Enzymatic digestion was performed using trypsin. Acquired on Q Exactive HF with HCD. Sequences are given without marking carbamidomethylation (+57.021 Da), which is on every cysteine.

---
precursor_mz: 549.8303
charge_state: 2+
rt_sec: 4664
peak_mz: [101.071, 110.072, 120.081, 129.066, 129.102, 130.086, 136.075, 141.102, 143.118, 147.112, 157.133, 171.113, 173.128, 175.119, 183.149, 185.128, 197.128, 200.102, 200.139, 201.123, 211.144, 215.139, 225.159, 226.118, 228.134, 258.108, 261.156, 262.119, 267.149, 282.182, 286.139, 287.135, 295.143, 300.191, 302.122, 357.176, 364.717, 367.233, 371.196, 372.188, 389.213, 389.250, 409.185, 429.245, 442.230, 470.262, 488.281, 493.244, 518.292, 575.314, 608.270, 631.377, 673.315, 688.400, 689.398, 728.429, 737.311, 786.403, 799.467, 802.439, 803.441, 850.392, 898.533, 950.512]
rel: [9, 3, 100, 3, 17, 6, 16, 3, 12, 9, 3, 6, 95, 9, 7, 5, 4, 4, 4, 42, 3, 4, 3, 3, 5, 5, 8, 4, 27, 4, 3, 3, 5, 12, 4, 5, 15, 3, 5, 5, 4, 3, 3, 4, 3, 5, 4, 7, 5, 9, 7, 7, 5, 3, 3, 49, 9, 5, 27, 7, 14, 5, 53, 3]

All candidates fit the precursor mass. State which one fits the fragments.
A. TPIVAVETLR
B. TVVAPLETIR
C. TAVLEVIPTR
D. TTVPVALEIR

B.

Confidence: near certain
Peak labels: y1 175.119 | y3 389.250 | y4 518.292 | y5 631.377 | y6 728.429 | y6(2+) 364.717 | y7 799.467 | y8 898.533 | b2 201.123 | b3 300.191 | b3-H2O 282.182 | a2 173.128 | internal VA-CO 143.118 | internal VA 171.113 | internal PL-CO 183.149 | internal TI-H2O 197.128 | internal PL 211.144 | internal TI 215.139 | internal VVAP 367.233
Likely also present: FFNLSVQNK (2+, m/z 548.79): y1 147.112 | y2 261.156 | b2 295.143 | y3 389.213 | b3 409.185 | y4 488.281 | y5 575.314 | y6 688.400 | y7 802.439